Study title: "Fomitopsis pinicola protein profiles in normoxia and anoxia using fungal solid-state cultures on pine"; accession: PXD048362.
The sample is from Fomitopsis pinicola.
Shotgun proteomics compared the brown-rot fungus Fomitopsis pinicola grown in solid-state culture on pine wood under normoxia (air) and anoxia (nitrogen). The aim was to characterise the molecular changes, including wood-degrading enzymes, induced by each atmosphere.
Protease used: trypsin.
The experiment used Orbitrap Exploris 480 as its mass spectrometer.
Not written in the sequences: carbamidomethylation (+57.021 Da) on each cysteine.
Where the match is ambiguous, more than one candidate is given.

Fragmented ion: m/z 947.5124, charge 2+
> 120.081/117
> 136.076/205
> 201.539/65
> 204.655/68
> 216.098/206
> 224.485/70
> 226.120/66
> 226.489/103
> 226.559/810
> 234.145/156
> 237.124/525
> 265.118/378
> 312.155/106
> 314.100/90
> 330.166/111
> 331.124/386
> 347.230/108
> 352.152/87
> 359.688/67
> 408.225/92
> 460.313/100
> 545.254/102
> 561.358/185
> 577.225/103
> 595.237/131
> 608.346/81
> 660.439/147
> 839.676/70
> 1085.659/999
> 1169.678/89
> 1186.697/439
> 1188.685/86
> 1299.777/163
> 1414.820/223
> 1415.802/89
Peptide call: TYSQDITPQSLVTLLSK
Est. probability: 99%
Mods: none; Molecular formula: C84H140N20O29; Theoretical neutral mass: 1893.0095 Da; Error: +0.4 ppm; Share of listed intensity explained: 72%; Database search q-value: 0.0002
Matched peaks: 1085.659 is y10; 237.124 is a2; 1186.697 is y11; 331.124 is int SQD; 265.118 is b2; 1414.820 is y13; 216.098 is int SQ; 136.076 is imm. Y; 561.358 is y5; 1299.777 is y12; 234.145 is y2; 660.439 is y6; 595.237 is b5; 330.166 is int DIT; 347.230 is y3; 312.155 is int DIT-H2O; 577.225 is b5-H2O; 460.313 is y4; 1169.678 is y11-NH3; 352.152 is b3; 226.120 is int PQ